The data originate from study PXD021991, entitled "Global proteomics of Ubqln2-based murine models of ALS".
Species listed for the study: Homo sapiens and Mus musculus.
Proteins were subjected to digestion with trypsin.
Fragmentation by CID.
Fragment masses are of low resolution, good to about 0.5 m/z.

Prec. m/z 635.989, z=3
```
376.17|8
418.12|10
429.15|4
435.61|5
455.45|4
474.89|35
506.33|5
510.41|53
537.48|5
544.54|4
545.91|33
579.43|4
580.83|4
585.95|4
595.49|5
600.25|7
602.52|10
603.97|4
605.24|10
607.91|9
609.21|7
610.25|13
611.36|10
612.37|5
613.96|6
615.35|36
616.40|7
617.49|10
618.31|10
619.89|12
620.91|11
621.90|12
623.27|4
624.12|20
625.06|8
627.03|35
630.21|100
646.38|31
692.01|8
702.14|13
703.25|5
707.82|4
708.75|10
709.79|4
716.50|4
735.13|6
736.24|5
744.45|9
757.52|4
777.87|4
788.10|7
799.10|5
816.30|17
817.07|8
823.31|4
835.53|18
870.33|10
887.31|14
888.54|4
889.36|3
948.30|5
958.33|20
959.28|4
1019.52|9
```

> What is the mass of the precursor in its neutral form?
Multiplying (m/z − 1.00728) by 3 gives a neutral mass of 1904.945 Da.

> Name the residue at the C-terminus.
Arginine, written R.

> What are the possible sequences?
(+229.16)-FESNQLAANSPVEDR, probability 99%

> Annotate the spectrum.
615.35	y5
702.14	y6
816.30	y7
887.31	y8
958.33	y9
600.25	y11(2+)
506.33	b2
835.53	b5
948.30	b6
474.89	b6(2+)
1019.52	b7
510.41	b7(2+)
545.91	b8(2+)
646.38	b10(2+)
744.45	b12(2+)
870.33	y8-17
630.21	precursor-18(3+)
616.40	y5 isotope
703.25	y6 isotope
959.28	y9 isotope